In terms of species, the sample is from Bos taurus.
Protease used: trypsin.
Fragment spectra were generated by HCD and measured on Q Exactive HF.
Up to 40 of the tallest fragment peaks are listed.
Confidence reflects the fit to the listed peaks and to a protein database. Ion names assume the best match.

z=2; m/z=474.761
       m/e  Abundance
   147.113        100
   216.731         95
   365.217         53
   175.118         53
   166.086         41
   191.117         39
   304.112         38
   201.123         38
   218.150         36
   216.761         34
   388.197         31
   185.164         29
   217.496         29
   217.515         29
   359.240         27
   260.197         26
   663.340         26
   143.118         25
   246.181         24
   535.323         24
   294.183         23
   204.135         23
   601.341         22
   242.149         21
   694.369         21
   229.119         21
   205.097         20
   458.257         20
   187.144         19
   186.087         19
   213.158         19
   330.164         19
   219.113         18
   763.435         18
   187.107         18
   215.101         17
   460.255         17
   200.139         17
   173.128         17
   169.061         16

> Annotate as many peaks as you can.
147.113  y(1)
169.061  b(2)-NH3
186.087  b(2)
242.149  int(GIA)
294.183  y(2)
365.217  y(3)
535.323  y(5)
763.435  y(7)

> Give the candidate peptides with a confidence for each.
GQDLGIAFK
ID confidence: 99%

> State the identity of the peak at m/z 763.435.
The signal at m/z 763.435 corresponds to y(7), namely the last 7 residues (DLGIAFK), charge 1+.